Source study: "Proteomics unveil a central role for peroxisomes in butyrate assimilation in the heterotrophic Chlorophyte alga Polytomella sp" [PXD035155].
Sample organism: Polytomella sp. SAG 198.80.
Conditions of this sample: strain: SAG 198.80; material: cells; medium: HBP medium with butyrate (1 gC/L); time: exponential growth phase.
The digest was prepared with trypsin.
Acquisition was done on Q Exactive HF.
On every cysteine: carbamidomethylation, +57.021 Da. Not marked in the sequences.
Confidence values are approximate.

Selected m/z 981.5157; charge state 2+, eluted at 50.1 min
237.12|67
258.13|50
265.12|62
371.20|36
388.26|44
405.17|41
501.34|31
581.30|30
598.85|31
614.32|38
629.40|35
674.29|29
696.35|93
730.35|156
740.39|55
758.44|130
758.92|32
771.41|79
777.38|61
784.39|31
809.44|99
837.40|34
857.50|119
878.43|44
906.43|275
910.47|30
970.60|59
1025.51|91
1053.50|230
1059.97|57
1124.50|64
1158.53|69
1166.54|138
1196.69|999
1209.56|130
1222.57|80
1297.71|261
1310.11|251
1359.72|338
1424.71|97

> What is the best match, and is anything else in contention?
TYVGPM(ox)TPELVEQILQK
Reliability: 0.99

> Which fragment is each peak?
- 237.12: a2+
- 265.12: b2+
- 388.26: y3+
- 501.34: y4+
- 598.85: y10++
- 629.40: y5+
- 696.35: PELVEQ internal
- 758.44: y6+
- 771.41: y13++
- 857.50: y7+
- 970.60: y8+
- 1196.69: y10+
- 1297.71: y11+